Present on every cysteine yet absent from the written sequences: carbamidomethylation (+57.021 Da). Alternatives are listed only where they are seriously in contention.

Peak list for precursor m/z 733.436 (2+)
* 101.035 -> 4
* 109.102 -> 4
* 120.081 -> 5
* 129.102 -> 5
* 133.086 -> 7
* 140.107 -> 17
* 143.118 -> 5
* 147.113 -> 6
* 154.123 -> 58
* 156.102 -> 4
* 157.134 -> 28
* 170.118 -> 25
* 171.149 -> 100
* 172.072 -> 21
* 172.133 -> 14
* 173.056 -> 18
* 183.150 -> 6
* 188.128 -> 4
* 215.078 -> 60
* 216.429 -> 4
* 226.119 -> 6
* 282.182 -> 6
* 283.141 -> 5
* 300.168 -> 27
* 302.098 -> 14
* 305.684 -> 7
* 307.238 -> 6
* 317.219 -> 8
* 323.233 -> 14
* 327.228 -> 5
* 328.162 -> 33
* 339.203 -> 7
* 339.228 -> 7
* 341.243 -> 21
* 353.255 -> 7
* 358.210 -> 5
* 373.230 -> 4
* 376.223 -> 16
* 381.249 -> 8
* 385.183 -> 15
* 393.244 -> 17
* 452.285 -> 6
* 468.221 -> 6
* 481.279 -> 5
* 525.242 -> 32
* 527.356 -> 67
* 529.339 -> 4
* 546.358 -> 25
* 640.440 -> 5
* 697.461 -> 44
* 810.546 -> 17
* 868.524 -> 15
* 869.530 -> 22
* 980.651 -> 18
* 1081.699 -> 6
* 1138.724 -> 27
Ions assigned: 147.113 y1 +K, 317.219 y3 +AV, 527.356 y5 +PL, 640.440 y6 +L, 697.461 y7 +G, 810.546 y8 +L, 980.651 y10 +GL, 1081.699 y11 +T, 1138.724 y12 +G, 101.035 b1 +(+43.01)-G, 215.078 b2 +N, 328.162 b3 +I, 385.183 b4 +G, 129.102 y1-H2O, 468.221 b5-H2O, 525.242 b6-H2O, 300.168 a3, 282.182 PLA internal, 381.249 LGLP internal
Suggested sequence: (+43.01)-GNIGTGLLGLPLAVK (confidence 0.85)
PTMs: carbamylation on the N-terminus
Molecular formula: C66H116N18O19
Monoisotopic mass: 1464.8664 Da
Share of listed intensity explained: 42%
From protein: Proton-coupled amino acid transporter 1 (Slc36a1, Q8K4D3)
Location: 58-72
Organism: Mus musculus
Residues whose order the peaks leave open: G6-L7, P11-L12, A13-V14

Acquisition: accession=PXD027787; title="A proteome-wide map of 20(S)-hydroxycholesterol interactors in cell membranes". The sample derives from Mus musculus. The sample was digested using trypsin. Ions fragmented via HCD.